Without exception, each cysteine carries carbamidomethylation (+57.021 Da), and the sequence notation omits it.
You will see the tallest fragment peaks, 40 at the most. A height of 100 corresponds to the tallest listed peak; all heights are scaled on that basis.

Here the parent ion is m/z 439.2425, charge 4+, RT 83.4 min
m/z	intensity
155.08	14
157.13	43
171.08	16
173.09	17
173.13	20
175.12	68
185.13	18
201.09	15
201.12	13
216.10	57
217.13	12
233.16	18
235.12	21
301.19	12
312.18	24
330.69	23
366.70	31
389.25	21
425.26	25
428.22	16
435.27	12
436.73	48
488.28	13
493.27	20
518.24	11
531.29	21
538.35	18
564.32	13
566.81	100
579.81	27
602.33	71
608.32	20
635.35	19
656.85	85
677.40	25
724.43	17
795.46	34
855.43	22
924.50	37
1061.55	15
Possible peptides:
#1 ISGAIPGPHEAWLLHR, 0.99
Protein match: Cys/Met metabolism PLP-dependent enzyme family protein (SPO3344, Q5LN68)
Location: 218-233
Species: Ruegeria pomeroyi
Neutral mass: 1752.941 Da
Residues the ladder does not order: I1-S2, G3-I5
Assigned peaks: 175.12 = y(1), 312.18 = y(2), 425.26 = y(3), 538.35 = y(4), 724.43 = y(5), 795.46 = y(6), 924.50 = y(7), 1061.55 = y(8), 531.29 = y(8)^2, 579.81 = y(9)^2, 608.32 = y(10)^2, 656.85 = y(11)^2, 201.12 = b(2), 173.13 = a(2), 216.10 = SGA internal, 518.24 = PGPHE internal

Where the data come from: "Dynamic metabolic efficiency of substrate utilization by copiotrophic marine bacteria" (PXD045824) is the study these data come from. The study's record names Alteromonas macleodii and Ruegeria pomeroyi DSS-3. Proteins were digested with trypsin. MS used: Orbitrap Fusion.